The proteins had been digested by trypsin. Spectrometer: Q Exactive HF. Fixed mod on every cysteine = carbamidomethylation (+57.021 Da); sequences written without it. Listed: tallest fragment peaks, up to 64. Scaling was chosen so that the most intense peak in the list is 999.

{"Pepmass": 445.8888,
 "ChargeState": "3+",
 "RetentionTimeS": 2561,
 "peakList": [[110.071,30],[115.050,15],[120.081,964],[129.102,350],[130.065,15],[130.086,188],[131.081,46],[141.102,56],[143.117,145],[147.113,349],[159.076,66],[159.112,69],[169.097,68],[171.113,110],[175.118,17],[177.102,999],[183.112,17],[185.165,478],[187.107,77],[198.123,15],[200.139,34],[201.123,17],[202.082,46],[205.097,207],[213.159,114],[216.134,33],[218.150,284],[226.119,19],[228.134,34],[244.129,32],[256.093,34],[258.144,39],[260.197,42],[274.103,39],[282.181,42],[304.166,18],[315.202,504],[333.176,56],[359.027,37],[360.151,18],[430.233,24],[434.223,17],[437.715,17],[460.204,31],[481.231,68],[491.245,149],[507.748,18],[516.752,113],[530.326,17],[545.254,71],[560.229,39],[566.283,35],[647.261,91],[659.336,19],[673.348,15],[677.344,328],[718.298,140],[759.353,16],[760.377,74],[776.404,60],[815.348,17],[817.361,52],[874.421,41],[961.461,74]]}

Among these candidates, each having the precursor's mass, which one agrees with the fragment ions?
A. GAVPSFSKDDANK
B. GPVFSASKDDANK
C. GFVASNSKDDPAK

C
b and y ions matched to peaks: 3 for A, 2 for B and 15 for C.

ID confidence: 99%
What each peak is:
a2: 177.102
imm F: 120.081
y3: 315.202
y1-H2O: 129.102
y1: 147.113
y2: 218.150
b2: 205.097
y1-NH3: 130.086
internal-VA-CO: 143.117
y10²⁺: 516.752
internal-VA: 171.113
y9: 961.461
y7: 760.377
y5: 545.254
y9²⁺: 481.231
internal-PA: 169.097
internal-AS: 159.076
internal-PA-CO: 141.102
internal-SN: 202.082
internal-AS-CO: 131.081
y8: 874.421
internal-VAS: 258.144
y11²⁺: 566.283
y2-H2O: 200.139
internal-SK: 216.134
internal-KD: 244.129
y4: 430.233
internal-ASNS: 360.151
b3: 304.166
y10-H2O²⁺: 507.748
y2-NH3: 201.123
y8²⁺: 437.715
y6: 673.348
internal-SK-H2O: 198.123
Probably mixed in: IVSVGTDAK, 2+, precursor 445.25. Ions: b2 213.159, y3 333.176, y4 434.223, y5 491.245, y7 677.344